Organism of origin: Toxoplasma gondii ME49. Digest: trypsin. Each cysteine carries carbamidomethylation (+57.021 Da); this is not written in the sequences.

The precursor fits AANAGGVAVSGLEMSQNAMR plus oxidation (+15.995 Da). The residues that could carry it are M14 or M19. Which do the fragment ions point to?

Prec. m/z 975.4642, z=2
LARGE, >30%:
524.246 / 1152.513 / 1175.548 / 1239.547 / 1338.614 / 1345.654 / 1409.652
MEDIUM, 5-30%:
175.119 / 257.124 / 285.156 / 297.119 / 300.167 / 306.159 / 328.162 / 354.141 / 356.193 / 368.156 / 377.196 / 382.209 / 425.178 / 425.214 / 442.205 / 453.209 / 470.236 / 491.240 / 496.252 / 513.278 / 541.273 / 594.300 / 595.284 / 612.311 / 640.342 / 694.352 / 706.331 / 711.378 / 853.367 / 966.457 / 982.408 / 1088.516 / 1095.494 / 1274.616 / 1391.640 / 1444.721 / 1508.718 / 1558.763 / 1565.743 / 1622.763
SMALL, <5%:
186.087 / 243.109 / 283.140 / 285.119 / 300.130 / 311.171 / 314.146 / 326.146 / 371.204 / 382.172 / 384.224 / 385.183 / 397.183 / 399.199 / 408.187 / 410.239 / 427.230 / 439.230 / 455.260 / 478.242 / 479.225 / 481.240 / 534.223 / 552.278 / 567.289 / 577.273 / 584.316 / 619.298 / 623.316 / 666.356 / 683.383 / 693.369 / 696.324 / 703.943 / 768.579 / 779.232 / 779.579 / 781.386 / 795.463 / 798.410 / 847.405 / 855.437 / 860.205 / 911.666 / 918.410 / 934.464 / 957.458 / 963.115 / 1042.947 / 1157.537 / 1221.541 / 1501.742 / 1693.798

The evidence from y3 at 377.196, y4 at 491.240 and y6 at 706.331 fits M14 and not M19. M14 is the modified position, so the peptide reads AANAGGVAVSGLEM[Oxidation]SQNAMR.

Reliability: 99%
Peak annotations:
- y11, 1239.55
- y13, 1409.65
- y12, 1338.61
- b7-NH3, 524.25
- y11-CH4SO, 1175.55
- y10, 1152.51
- y13-CH4SO, 1345.65
- b8-NH3, 595.28
- y10-CH4SO, 1088.52
- b3, 257.12
- b8, 612.31
- y16, 1622.76
- y8, 982.41
- b7, 541.27
- y12-CH4SO, 1274.62
- y4, 491.24
- b6-NH3, 425.18
- b6, 442.21
- y7, 853.37
- b4, 328.16
- y9, 1095.49
- b9, 711.38
- y15, 1565.74
- y16-CH4SO, 1558.76
- b9-NH3, 694.35
- y14, 1508.72
- a7, 513.28
- y1, 175.12
- y6, 706.33
- internal AGGV, 285.16
- y13-H2O, 1391.64
- a4, 300.17
- y14-CH4SO, 1444.72
- y3, 377.20
- b5-NH3, 368.16
- y2, 306.16
- b8-H2O, 594.30
- p-H2O(2+), 966.46
- b10-NH3, 781.39
- internal NAGG, 300.13
- internal AN, 186.09
- b5, 385.18
- internal QNA, 314.15
- y15-CH4SO, 1501.74
- a8, 584.32
- y8-CH4SO, 918.41
- y17, 1693.80
- b10, 798.41
- y17(2+), 847.41
- y5, 619.30
- b11, 855.44
- internal QN, 243.11
- y11-H2O, 1221.54
- a9, 683.38
- b9-H2O, 693.37
- y13-H2O(2+), 696.32